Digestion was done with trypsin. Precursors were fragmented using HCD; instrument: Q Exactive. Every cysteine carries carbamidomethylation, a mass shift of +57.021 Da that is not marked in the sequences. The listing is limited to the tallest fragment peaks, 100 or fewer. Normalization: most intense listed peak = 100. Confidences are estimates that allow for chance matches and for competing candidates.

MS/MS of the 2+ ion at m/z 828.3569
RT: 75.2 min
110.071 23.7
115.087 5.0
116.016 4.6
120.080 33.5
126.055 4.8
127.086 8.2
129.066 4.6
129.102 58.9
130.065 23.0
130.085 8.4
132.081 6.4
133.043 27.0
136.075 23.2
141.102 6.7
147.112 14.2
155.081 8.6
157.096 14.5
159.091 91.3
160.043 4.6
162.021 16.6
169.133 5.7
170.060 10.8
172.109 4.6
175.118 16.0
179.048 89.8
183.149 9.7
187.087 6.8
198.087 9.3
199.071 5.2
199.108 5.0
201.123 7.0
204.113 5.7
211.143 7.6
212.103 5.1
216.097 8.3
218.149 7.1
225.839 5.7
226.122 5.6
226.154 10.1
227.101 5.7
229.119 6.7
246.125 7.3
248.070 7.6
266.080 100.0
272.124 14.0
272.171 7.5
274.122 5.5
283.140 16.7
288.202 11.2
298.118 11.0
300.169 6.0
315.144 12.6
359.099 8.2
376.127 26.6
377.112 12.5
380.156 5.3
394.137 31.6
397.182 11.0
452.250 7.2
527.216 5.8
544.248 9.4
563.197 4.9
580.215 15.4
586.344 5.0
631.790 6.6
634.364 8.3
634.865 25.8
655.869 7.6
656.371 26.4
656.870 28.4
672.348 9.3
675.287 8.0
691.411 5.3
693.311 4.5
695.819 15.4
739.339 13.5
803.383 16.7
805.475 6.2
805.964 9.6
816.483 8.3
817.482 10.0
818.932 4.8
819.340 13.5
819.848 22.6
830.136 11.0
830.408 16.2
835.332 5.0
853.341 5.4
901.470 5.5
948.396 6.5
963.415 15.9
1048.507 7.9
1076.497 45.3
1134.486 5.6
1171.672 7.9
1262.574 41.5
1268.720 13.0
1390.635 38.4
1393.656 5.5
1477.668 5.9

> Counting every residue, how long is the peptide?
Length: 13 residues.

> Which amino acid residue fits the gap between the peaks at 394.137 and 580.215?
Observed difference: 186.078. Matching residue: tryptophan (W). Residue mass: 186.079.

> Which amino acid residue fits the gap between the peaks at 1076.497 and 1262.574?
That is a gap of 186.077, so it matches tryptophan (W) (residue mass 186.079).

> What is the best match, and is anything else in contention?
KPGQNFMCLWQSC (0.99)

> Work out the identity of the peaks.
266.080 y2, 159.091 imm W, 179.048 y1, 1076.497 b9, 1262.574 b10, 1390.635 b11, 120.080 imm F, 394.137 y3, 133.043 imm C(cam), 376.127 y3-H2O, 819.848 parent-NH3^2, 803.383 b7, 283.140 PGQ internal, 963.415 b8, 580.215 y4, 695.819 b11^2, 739.339 b12^2, 315.144 WQ internal, 377.112 y3-NH3, 397.182 PGQN internal, 226.154 b2, 544.248 PGQNF internal, 672.348 b6, 198.087 QS-H2O internal, 155.081 PG internal, 216.097 QS internal, 127.086 PG-CO internal, 675.287 y5-H2O, 1048.507 a9, 248.070 y2-H2O, 246.125 CL-CO internal, 631.790 b10^2, 300.169 LW internal, 1477.668 b12, 274.122 CL internal

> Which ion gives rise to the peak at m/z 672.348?
The ion observed at m/z 672.348 is b6. It represents the first 6 residues (KPGQNF), charge 1+.

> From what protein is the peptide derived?
AT-rich interactive domain-containing protein 2 (ARID2, Q68CP9), residues 1627 to 1639.

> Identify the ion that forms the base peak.
The ion observed at m/z 266.080 is y2. It represents the last 2 residues (SC), charge 1+.